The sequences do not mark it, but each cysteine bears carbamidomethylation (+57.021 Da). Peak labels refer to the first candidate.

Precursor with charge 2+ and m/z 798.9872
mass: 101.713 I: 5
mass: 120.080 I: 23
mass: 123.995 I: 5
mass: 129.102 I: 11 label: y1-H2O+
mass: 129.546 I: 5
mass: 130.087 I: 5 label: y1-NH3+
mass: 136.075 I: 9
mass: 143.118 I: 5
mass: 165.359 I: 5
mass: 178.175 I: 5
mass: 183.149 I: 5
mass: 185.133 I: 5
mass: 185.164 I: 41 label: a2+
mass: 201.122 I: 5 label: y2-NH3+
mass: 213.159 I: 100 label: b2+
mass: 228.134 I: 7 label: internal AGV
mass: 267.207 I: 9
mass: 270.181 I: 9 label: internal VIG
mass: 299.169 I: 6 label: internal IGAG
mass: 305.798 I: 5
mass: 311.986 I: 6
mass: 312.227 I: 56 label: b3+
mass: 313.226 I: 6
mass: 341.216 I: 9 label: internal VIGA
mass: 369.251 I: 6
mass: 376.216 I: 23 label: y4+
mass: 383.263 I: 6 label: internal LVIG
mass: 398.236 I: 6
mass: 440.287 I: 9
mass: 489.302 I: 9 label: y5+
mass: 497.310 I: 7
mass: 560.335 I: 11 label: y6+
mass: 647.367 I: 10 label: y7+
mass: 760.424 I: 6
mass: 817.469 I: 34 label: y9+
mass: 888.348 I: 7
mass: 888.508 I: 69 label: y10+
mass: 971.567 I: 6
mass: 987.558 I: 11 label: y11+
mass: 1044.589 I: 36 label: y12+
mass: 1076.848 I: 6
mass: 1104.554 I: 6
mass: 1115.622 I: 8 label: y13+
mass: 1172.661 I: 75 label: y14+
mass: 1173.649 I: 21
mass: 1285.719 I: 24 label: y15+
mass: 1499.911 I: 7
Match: VLVIGAGVAGLSAIGTAK
Confidence in the match: secure, 99%
Alternative assignments: n/a
Modified residues: none; Formula: C72H129N19O21; Monoisotopic mass: 1595.9610 Da; Precursor mass error: -0.7 ppm; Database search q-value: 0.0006; Species: Dictyostelium discoideum; Neutral mass: 1595.960 Da; Order taken from the database: V1-L2, G10-L11, G15-K18

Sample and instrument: The study's record names Dictyostelium discoideum and Salmonella enterica subsp. enterica serovar Typhimurium str. 14028S. Vacuole-enriched fractions run on NuPAGE 4-12% gel, each lane cut into 10 slices, reduced, alkylated, in-gel trypsin digestion, C18 desalting; nano-LC (EASY-nLC 1000, 15 cm C18, 30 min gradient) on Q Exactive Plus, DDA top-10 HCD. Sample details: fraction: gel slice 1. For digestion, trypsin was used. Dissociation method: HCD.